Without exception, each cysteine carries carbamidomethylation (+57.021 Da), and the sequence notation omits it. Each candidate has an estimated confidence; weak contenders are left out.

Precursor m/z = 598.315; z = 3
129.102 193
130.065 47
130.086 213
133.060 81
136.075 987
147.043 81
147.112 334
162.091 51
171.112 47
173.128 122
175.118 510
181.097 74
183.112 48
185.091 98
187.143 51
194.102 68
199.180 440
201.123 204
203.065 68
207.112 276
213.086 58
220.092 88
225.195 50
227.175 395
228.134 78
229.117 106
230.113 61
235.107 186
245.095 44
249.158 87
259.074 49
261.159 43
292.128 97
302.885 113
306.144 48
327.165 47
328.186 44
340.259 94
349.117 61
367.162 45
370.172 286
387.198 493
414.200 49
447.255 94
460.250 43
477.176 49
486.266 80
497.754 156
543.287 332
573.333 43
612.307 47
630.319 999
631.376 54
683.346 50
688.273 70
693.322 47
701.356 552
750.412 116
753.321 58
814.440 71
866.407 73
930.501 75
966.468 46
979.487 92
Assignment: LLIYQM[Oxidation]SNLASGVPDR
Conf.: tentative
Also possible: LLLYQM[Oxidation]SNLASGVPDR - tentative
The sequence fits with Ile and with Leu.
Measured neutral mass: 1791.923 Da
Assignments (first sequence):
136.075: immonium Y
175.118: y1
185.091: int(PD-CO)
194.102: y3^2
199.180: a2
213.086: int(PD)
227.175: b2
228.134: int(NL)
292.128: int(YQ)
340.259: b3
349.117: int(M[Oxidation]SN)
370.172: y3-NH3
387.198: y3
477.176: int(QM[Oxidation]SN)
486.266: y4
543.287: y5
612.307: y6-H2O
630.319: y6
631.376: b5
683.346: y7-H2O
701.356: y7
814.440: y8
979.487: b8

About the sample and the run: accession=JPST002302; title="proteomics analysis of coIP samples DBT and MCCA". The sample was prepared from Mus musculus. Conditions of this sample: treatment: anti-MCCA antibody pull-down. Proteins were subjected to digestion with trypsin. Acquired on Q Exactive with HCD.